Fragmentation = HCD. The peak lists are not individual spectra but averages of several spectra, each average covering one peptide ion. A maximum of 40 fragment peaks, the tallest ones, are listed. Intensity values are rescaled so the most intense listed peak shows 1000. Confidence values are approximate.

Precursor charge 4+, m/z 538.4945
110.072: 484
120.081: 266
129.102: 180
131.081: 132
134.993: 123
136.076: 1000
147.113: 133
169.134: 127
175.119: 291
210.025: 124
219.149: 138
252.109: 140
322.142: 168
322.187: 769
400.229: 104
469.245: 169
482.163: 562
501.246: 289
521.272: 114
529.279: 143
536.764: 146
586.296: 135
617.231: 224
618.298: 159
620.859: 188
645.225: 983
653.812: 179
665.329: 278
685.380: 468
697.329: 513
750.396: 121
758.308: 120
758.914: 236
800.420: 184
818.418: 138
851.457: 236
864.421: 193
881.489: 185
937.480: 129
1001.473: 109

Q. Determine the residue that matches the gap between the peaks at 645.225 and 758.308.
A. The interval measures 113.083 and matches leucine or isoleucine (L/I), residue mass 113.084.

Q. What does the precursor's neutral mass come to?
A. Neutral mass: 2149.949 Da; formula: (m/z − 1.00728) × 4.

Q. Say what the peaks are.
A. Y immonium = 136.08 | b5 = 645.23 | b4 = 482.16 | y12 2+ = 697.33 | H immonium = 110.07 | y1 = 175.12 | y8 2+ = 501.25 | y12-CH4SO 2+ = 665.33 | a5 = 617.23 | y7 = 864.42 | y7-CH4SO = 800.42 | y11 2+ = 653.81 | y8-CH4SO 2+ = 469.25 | internal SAY = 322.14 | y10 2+ = 618.30 | y9 2+ = 536.76 | b2 = 252.11 | y10-CH4SO 2+ = 586.30 | y8-CH4SO = 937.48 | b6 = 758.31 | y8 = 1001.47

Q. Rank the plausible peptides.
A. HNDDYLSAYAHNDTM(+15.99)LVR
Certainty: very strong, 99%

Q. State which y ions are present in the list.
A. y1, y7, y8, y9, y10, y11 and y12.